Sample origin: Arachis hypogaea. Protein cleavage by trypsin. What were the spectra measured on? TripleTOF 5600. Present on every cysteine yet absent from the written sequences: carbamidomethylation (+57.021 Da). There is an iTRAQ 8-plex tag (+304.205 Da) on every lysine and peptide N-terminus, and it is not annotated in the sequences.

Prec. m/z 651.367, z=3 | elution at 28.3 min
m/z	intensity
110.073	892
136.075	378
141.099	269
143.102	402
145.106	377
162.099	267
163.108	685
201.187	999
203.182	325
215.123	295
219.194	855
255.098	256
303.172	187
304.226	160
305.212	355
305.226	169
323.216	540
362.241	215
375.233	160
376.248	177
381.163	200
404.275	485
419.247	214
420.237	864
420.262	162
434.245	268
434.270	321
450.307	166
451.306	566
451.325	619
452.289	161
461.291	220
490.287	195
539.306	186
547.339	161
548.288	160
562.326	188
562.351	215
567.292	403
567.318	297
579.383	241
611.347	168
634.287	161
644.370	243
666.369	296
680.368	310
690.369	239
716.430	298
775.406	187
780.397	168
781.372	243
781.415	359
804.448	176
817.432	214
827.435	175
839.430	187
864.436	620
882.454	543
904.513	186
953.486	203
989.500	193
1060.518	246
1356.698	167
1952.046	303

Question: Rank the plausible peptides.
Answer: DFVDTLLQHQK
Match probability: 99%
Next best: n/a

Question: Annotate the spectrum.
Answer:
110.073 Imm-H
420.237 b1
451.325 y1
539.306 a2
562.351 y2-NH3
567.318 b2
579.383 y2
666.369 b3
716.430 y3
781.415 b4
864.436 b5-H2O
882.454 b5
1356.698 b9-NH3

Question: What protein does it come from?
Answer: Cytochrome P450 (Ahy_B03g068706, A0A445AAL9), residues 339 to 349; number of other genes with the same peptide: 1.

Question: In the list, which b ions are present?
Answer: b1, b2, b3, b4 and b5.